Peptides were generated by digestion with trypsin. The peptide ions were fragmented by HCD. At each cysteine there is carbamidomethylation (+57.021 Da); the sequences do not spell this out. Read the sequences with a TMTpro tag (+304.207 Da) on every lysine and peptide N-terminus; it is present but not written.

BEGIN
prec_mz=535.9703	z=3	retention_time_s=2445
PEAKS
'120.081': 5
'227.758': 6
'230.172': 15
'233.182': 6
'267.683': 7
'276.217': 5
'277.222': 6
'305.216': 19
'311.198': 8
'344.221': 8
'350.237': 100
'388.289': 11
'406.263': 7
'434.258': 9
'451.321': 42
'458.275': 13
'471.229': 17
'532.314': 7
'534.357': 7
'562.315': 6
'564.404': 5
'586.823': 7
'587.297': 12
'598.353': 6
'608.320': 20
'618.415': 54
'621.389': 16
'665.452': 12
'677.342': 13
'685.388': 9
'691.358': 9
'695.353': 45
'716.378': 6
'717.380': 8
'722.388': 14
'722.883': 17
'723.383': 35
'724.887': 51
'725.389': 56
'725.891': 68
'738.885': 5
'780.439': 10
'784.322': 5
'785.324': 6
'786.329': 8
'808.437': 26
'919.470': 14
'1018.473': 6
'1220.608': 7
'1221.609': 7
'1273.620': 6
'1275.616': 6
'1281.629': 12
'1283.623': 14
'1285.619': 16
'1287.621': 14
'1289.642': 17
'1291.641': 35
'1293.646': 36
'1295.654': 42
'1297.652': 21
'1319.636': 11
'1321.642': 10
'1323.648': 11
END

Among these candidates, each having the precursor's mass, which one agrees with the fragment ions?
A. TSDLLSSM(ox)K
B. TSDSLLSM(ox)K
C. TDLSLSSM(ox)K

B, that is, TSDSLLSM(ox)K. b and y ions matched to peaks: 5 for A, 7 for B and 4 for C.

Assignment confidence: 0.99
What each peak is: 695.353 b(4) | 451.321 y(1) | 808.437 b(5) | 608.320 b(3) | 305.216 tag ion | 621.389 y(3)-CH4SO | 677.342 b(4)-H2O | 780.439 a(5) | 685.388 y(3) | 406.263 b(1) | 534.357 y(2)-CH4SO | 598.353 y(2)